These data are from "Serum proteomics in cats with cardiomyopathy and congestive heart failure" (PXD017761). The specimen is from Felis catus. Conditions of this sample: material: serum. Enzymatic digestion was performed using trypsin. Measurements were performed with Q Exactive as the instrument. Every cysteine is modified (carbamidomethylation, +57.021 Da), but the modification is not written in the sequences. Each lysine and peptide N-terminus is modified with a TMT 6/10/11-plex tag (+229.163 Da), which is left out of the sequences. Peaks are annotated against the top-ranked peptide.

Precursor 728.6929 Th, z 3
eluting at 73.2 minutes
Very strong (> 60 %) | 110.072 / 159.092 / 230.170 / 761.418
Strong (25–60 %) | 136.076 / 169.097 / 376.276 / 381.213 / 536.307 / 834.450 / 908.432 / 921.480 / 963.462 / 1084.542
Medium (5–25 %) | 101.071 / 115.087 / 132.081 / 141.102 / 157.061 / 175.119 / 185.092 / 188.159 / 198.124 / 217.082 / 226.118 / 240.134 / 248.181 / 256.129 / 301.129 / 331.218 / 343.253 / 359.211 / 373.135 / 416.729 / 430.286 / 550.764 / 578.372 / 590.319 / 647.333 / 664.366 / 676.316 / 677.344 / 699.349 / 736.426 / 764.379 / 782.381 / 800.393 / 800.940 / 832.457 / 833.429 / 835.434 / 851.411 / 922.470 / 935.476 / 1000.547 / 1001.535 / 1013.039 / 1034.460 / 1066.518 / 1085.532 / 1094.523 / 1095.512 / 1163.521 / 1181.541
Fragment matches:
175.119,y1
590.319,y5
834.450,y7
921.480,y8
1084.542,y9
359.211,b1
699.349,b4
800.393,b5
963.462,b6
550.764,b7++
1066.518,y9-H2O
782.381,b5-H2O
331.218,a1
101.071,immonium Q
110.072,immonium H
136.076,immonium Y
230.170,tag ion
Putative IDs:
- EPQDTYHYSPFSSLQR | confident, 99%
Modified residues: only the fixed ones
Formula: C95[13C]4H143N24[15N]O31
Calculated mass: 2183.0486 Da
Bond coverage: 9 of 15
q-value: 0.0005
From protein: Clusterin (CLU, A0ABI7ZKA1)
Taxon: Felis catus
Neutral mass: 2183.057 Da
Order not shown by the fragments: P2-D4, P10-F11, S12-Q15
Another precursor seems to contribute: LSCSSSGWSPAAPQCK (3+), giving y1 376.276, b2 430.286, y2 536.307, y3 664.366, b4 677.344, y4 761.418, b5 764.379, y5 832.457, b6 851.411, b7 908.432, y7 1000.547, b9 1181.541